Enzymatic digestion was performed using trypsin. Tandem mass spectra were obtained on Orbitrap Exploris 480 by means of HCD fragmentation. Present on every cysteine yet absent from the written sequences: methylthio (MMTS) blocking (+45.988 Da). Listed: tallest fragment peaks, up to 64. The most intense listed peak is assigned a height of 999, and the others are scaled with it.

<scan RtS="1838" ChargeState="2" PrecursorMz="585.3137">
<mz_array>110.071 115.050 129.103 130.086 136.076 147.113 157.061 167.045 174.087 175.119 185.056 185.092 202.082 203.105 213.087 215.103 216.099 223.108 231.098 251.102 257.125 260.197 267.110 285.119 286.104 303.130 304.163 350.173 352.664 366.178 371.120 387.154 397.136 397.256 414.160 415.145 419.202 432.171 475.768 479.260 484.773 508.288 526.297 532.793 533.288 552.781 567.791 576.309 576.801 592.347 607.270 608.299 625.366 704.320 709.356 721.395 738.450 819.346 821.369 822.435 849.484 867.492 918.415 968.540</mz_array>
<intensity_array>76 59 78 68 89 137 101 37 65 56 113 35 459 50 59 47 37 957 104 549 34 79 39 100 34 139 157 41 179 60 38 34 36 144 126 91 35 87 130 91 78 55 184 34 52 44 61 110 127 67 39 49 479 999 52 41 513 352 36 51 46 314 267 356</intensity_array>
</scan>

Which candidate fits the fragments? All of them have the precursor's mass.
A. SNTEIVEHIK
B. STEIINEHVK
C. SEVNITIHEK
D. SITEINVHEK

It is A, SNTEIVEHIK.

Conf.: 99%
Assignments:
m/z 110.071: imm. H
m/z 129.103: y1-H2O
m/z 130.086: y1-NH3
m/z 147.113: y1
m/z 174.087: a2
m/z 185.056: b2-NH3
m/z 202.082: b2
m/z 213.087: int TE-H2O
m/z 216.099: int NT
m/z 231.098: int TE
m/z 260.197: y2
m/z 267.110: int EH
m/z 285.119: b3-H2O
m/z 286.104: b3-NH3
m/z 303.130: b3
m/z 366.178: int VEH
m/z 397.256: y3
m/z 414.160: b4-H2O
m/z 415.145: b4-NH3
m/z 432.171: b4
m/z 475.768: y8-H2O^2
m/z 479.260: int IVEH
m/z 484.773: y8^2
m/z 508.288: y4-H2O
m/z 526.297: y4
m/z 532.793: y9-H2O^2
m/z 576.309: precursor-H2O^2
m/z 576.801: precursor-NH3^2
m/z 625.366: y5
m/z 738.450: y6
m/z 849.484: y7-H2O
m/z 867.492: y7
m/z 968.540: y8
Probably mixed in: SYVDPSTDER/2 at m/z 584.76, with y1 175.119, b2 251.102, y2 304.163, b3 350.173, y5 607.270, y6 704.320, y7 819.346, y8 918.415